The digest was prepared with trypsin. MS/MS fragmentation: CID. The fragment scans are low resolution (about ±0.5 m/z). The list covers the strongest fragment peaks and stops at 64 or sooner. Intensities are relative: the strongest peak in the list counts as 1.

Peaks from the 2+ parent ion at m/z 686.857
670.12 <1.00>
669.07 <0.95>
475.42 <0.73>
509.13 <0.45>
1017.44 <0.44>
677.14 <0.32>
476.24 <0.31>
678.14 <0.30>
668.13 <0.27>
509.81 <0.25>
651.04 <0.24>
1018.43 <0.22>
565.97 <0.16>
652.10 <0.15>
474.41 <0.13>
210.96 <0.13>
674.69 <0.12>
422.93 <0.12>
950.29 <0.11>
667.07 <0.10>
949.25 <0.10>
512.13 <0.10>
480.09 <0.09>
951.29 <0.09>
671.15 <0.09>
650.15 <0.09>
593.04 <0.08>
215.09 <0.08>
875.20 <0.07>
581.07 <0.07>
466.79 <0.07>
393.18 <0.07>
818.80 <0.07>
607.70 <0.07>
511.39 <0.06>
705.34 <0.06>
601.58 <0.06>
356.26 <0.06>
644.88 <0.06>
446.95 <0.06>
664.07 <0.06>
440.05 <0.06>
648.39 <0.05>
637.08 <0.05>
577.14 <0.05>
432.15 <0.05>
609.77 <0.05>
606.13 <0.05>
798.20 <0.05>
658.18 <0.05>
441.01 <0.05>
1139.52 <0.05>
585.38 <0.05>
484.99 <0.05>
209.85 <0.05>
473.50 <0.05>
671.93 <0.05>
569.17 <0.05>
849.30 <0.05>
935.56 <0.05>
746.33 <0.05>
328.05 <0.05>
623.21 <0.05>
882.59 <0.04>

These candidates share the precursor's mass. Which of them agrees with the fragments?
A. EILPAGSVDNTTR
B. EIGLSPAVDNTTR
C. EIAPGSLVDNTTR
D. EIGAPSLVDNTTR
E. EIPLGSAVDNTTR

Answer: A
Matched fragment ions of the b and y series: 10 for A, 5 for B, 6 for C, 6 for D and 7 for E.

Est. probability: 99%
Fragment assignments: 215.09 = a2, 356.26 = b3, 509.13 = y10(2+), 565.97 = y11(2+), 606.13 = y5, 668.13 = b7, 705.34 = y6, 849.30 = y8, 882.59 = b9, 1017.44 = y10, 1018.43 = y10 isotope